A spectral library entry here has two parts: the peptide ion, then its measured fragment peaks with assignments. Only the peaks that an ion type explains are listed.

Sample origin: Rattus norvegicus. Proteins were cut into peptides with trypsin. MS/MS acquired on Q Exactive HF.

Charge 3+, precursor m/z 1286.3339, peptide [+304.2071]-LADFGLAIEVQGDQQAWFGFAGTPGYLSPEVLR
- "120.08","8" immonium F
- "136.08","6" immonium Y
- "159.09","5" immonium W
- "175.12","9" y1
- "257.12","5" int QQ
- "418.30","9" b1
- "429.17","5" int QGDQ
- "489.34","7" b2
- "604.36","17" b3
- "613.37","20" y5
- "700.40","24" y6
- "751.43","9" b4
- "808.45","26" b5
- "813.48","14" y7
- "893.54","6" a6
- "921.54","41" b6
- "976.55","5" y8
- "992.57","70" b7
- "1033.57","5" y9
- "1105.66","46" b8
- "1130.62","100" y10
- "1231.67","9" y11
- "1234.70","47" b9
- "1288.69","41" y12
- "1333.77","35" b10
- "1359.73","27" y13
- "1461.83","18" b11
- "1506.80","9" y14
- "1563.82","41" y15
- "1633.88","7" b13
- "1710.89","24" y16
- "1889.99","10" b15
- "1896.97","11" y17
- "1943.02","7" b16-H2O
- "1961.03","24" b16
- "1968.00","6" y18
- "2147.11","5" b17
Match probability: 99%

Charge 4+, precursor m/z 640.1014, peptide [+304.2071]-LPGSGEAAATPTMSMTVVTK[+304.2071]
- "181.10","7" int TP-H2O
- "187.07","14" int GE
- "199.11","11" int TP
- "305.21","9" tag ion
- "390.30","7" a1
- "417.18","10" int PTMS
- "418.30","87" b1
- "428.18","20" int PGSGE
- "451.32","53" y1
- "499.21","12" int PGSGEA
- "552.37","100" y2
- "572.37","14" b3
- "649.27","5" int PTMSMT
- "651.44","59" y3
- "659.41","26" b4
- "698.42","14" b5-H2O
- "716.43","40" b5
- "750.50","15" y4
- "817.47","6" a6
- "827.46","12" b6-H2O
- "845.47","61" b6
- "851.55","14" y5
- "898.50","6" b7-H2O
- "916.51","39" b7
- "987.54","29" b8
- "1058.58","16" b9
- "1069.63","7" y7
- "1141.62","5" b10-H2O
- "1159.63","21" b10
- "1238.67","5" b11-H2O
- "1339.72","10" b12-H2O
- "1470.76","5" b13-H2O
- "1557.79","11" b14-H2O
Match probability: 99%